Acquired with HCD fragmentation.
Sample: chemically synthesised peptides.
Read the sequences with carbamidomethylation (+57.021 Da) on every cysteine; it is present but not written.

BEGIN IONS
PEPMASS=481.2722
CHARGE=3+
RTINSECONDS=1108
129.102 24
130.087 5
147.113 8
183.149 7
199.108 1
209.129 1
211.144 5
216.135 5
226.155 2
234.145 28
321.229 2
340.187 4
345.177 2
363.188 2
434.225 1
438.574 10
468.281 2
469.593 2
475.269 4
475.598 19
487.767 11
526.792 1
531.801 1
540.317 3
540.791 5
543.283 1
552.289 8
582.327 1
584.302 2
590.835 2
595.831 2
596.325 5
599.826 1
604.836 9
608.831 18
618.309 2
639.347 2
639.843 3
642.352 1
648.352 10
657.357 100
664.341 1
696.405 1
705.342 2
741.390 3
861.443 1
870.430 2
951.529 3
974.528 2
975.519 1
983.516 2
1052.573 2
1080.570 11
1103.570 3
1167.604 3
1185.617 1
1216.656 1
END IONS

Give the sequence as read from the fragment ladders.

Neutral precursor mass: 1440.795 Da, from m/z 481.2722 at charge 3+.

y series (read from the C-terminus; start 19.018, water plus a proton):
y1 147.113: +128.095 = K
y2 234.145: +87.032 = S
y3 363.188: +129.043 = E
y4 434.225: +71.037 = A
y6 618.309: +184.084 = a gap consistent with P + S
y7 705.342: +87.033 = S
y8 861.443: +156.101 = R
y9 974.528: +113.085 = L/I
y10 1103.570: +129.042 = E
y11 1216.656: +113.086 = L/I
Subtract the last y ion from the whole peptide (MH+): 225.15 = a gap consistent with K + P

We read the b series from the N-terminus, starting from a proton (1.007):
b2 226.155: +225.148 = a gap consistent with K + P
b4 468.281: +242.126 = a gap consistent with E + L/I, or K + N

The steps fix <gap 225.148>LELRS<gap 184.084>AESK, where a mass stands for residues that they leave open. L stands for leucine or isoleucine, which have the same mass.

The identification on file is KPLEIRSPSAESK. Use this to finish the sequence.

225.148: KP, 225.148 by calculation
184.084: PS, 184.085 by calculation
The peptide's calculated mass is 1440.794 Da.

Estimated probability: 0.99
What each peak is: y1 at 147.113; y2 at 234.145; y3 at 363.188; y4 at 434.225; y6 at 618.309; y7 at 705.342; y8 at 861.443; y9 at 974.528; y9^2 at 487.767; y10 at 1103.570; y10^2 at 552.289; y11 at 1216.656; y11^2 at 608.831; y12^2 at 657.357; y12^3 at 438.574; b2 at 226.155; b4 at 468.281; b10^2 at 540.317; b11^2 at 604.836; b12^2 at 648.352; y1-H2O at 129.102; y1-NH3 at 130.087; y2-H2O at 216.135; y3-H2O at 345.177; y10-H2O^2 at 543.283; y11-H2O^2 at 599.826; b2-NH3 at 209.129; b3-H2O at 321.229; b10-NH3^2 at 531.801; b11-H2O^2 at 595.831; b11-NH3^2 at 596.325; b12-H2O^2 at 639.347; b12-NH3^2 at 639.843; parent-H2O^3 at 475.269; parent-NH3^3 at 475.598; PL-CO internal at 183.149; PL internal at 211.144; PLE internal at 340.187; PLEIRS internal at 696.405